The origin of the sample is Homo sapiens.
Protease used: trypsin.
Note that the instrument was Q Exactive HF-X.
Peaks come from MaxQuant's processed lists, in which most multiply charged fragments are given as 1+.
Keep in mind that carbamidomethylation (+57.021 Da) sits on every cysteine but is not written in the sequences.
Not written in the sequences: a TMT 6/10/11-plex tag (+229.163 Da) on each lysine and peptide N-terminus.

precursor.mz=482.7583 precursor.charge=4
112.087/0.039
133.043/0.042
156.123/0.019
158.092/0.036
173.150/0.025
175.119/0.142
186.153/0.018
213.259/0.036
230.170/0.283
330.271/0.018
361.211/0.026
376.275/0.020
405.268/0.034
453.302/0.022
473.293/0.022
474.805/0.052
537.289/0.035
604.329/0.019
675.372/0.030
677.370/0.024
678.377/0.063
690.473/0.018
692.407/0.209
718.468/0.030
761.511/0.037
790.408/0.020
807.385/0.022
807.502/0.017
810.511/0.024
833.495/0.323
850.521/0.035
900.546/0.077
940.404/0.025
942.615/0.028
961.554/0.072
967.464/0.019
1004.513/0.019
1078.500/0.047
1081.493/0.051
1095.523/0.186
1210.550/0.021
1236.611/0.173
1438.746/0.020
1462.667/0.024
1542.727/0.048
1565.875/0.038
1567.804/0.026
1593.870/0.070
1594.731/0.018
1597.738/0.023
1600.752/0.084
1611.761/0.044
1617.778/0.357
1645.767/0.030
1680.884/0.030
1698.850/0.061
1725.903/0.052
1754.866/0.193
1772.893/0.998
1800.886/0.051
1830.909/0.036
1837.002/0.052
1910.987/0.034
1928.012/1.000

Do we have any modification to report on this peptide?
No reportable modification.

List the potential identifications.
MKDQCDKCR 99%

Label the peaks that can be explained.
112.09  imm(R-NH3)
133.04  imm(C(cam))
158.09  y1-NH3
175.12  y1
230.17  intact tag
361.21  b1
690.47  a2
692.41  y3
718.47  b2
790.41  y4-NH3
833.50  b3
961.55  b4
967.46  y5
1078.50  y6-NH3
1095.52  y6
1210.55  y7
1236.61  b6
1565.88  a7
1567.80  y8
1593.87  b7
1928.01  precursor